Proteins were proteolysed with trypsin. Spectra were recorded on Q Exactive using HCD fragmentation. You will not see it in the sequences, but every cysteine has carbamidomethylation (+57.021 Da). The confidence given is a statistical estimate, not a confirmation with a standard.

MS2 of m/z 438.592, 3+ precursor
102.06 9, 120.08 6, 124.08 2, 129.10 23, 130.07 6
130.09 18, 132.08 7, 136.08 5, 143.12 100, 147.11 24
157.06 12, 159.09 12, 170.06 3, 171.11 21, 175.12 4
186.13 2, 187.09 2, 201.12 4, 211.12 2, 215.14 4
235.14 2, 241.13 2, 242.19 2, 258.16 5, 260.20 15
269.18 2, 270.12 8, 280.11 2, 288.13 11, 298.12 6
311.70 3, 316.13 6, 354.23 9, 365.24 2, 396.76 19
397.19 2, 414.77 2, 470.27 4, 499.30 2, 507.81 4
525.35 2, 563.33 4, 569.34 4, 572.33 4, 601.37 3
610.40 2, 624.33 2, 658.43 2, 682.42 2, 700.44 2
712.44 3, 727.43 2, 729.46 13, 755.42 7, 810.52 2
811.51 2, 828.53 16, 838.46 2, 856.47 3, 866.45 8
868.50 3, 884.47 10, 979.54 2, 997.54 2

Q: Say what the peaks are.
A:
| m/z | ion |
|---|---|
| 102.06 | imm E |
| 129.10 | y1-H2O |
| 130.09 | y1-NH3 |
| 143.12 | a2 |
| 147.11 | y1 |
| 159.09 | imm W |
| 171.11 | b2 |
| 242.19 | y2-H2O |
| 260.20 | y2 |
| 288.13 | internal EW-CO |
| 298.12 | internal EW-H2O |
| 316.13 | internal EW |
| 365.24 | y6²⁺ |
| 414.77 | y7²⁺ |
| 470.27 | internal AEIR |
| 499.30 | y8-NH3²⁺ |
| 507.81 | y8²⁺ |
| 563.33 | y9-H2O²⁺ |
| 572.33 | y9²⁺ |
| 658.43 | y5 |
| 712.44 | y6-NH3 |
| 729.46 | y6 |
| 810.52 | y7-H2O |
| 811.51 | y7-NH3 |
| 828.53 | y7 |

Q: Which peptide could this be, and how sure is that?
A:
* GLEWVAEIRLK (confident)

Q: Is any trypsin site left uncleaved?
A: After R9; 1 in total.

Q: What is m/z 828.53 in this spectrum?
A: You are looking at y7 at m/z 828.53, which corresponds to the last 7 residues (VAEIRLK), charge 1+.

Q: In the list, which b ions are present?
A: b2.